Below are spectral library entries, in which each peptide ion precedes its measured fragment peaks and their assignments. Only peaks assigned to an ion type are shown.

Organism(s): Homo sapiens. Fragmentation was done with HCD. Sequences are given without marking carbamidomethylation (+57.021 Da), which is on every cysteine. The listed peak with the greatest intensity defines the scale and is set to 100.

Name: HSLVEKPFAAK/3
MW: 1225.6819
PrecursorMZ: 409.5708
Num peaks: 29
110.072 56 immonium H
120.082 6 immonium F
129.103 100 y1-H2O
130.087 21 y1-NH3
147.114 19 y1
200.141 5 y2-H2O
201.125 12 y2-NH3
207.089 4 b2-H2O
217.135 27 int. PF-CO
218.154 12 y2
219.114 4 int. FA
225.100 45 b2
245.130 29 int. PF
267.160 32 y5^2
289.189 23 y3
316.168 41 int. PFA
320.174 10 b3-H2O
338.185 26 b3
387.206 21 int. PFAA
403.567 7 p-H2O^3
419.245 10 b4-H2O
436.259 23 y4
437.255 28 b4
533.312 59 y5
538.305 5 a5
548.286 11 b5-H2O
566.299 16 b5
661.408 5 y6
790.449 6 y7
P(correct): 0.99

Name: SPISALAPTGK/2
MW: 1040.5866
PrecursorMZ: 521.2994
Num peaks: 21
129.102 16 y1-H2O
130.086 18 y1-NH3
147.113 29 y1
157.097 53 a2
183.150 24 int. PI-CO
185.092 68 b2
204.135 16 y2
211.145 12 int. PI
272.161 12 int. ISA
280.167 5 b3-H2O
298.179 20 b3
305.182 9 y3
343.198 11 int. SALA
385.209 9 b4
402.234 66 y4
473.272 22 y5
477.785 22 y10^2
586.359 21 y6
657.392 16 y7
744.424 100 y8
857.505 39 y9
P(correct): 0.99

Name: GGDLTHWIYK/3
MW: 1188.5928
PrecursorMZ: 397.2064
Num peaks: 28
110.072 36 immonium H
115.051 54 b2
129.103 71 y1-H2O
130.087 57 y1-NH3
136.076 40 immonium Y
147.113 59 y1
159.092 12 immonium W
173.057 16 int. GD
201.124 100 int. DL-CO
229.119 17 int. DL
230.078 22 b3
239.115 57 int. TH
272.177 17 int. WI-CO
292.167 23 y2-H2O
296.152 12 int. HW-CO
300.172 18 int. WI
310.178 96 y2
324.147 41 int. HW
373.705 37 y5^2
423.262 27 y3
424.224 23 y6^2
425.194 51 int. THW
437.232 19 int. HWI
538.281 34 y8^2
600.296 12 int. HWIY
609.343 82 y4
746.402 35 y5
847.449 24 y6
P(correct): 0.99

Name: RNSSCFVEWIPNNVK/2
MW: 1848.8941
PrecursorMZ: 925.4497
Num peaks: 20
129.102 11 y1-H2O
130.086 5 y1-NH3
147.112 7 y1
159.091 5 immonium W
212.103 9 int. PN
246.180 4 y2
326.146 26 int. PNN
343.196 4 y3-NH3
360.223 7 y3
397.220 10 int. WIP
425.213 24 int. PNNV
474.264 7 y4
554.292 18 y5-NH3
562.263 6 int. FVEW
571.319 100 y5
684.400 11 y6
870.481 6 y7
999.524 10 y8
1098.588 7 y9
1245.669 9 y10
P(correct): 0.90